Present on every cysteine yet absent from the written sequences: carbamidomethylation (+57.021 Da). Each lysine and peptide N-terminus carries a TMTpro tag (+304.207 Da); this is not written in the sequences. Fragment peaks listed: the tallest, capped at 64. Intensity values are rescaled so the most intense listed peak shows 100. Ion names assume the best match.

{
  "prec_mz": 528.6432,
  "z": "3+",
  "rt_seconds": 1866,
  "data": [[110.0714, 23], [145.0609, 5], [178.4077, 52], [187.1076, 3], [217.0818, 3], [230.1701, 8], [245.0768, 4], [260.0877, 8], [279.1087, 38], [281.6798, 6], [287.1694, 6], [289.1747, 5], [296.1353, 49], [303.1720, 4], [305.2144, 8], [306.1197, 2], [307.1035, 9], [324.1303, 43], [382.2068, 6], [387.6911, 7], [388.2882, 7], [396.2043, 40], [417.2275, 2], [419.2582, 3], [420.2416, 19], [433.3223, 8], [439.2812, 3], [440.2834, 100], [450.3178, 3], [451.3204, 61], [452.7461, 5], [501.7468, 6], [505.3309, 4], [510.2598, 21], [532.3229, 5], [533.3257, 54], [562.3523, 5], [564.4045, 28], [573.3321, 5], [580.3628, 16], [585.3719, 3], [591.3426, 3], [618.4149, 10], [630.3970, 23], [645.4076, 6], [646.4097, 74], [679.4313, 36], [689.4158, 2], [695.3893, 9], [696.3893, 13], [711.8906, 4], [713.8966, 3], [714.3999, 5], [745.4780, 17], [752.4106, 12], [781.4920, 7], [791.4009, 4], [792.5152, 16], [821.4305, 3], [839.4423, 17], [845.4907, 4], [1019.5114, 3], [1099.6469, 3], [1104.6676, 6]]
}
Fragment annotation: b3 at 646.4097, y1 at 451.3204, b2 at 533.3257, b1 at 420.2416, y5 at 839.4423, b4 at 745.4780, y2 at 580.3628, y4 at 752.4106, a3 at 618.4149, y3 at 695.3893, internal-SGD at 260.0877, intact tag at 305.2144, y2-18^2 at 281.6798, y2-18 at 562.3523, a2 at 505.3309, y5-18 at 821.4305
ID: DLIVSGDEK 0.99
Modified residues: only the fixed ones
Molecular formula: C57[13C]14H120N12[15N]4O23
Precursor mass error: +0.9 ppm
Intensity explained: 33%
Organism: Homo sapiens
Neutral mass: 1582.908 Da
Residues the ladder does not order: none

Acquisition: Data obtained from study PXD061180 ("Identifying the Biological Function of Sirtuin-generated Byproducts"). The sample analysed here came from Homo sapiens. Digestion protease: trypsin. Fragmentation was carried out by HCD, with Orbitrap Fusion Lumos as the instrument.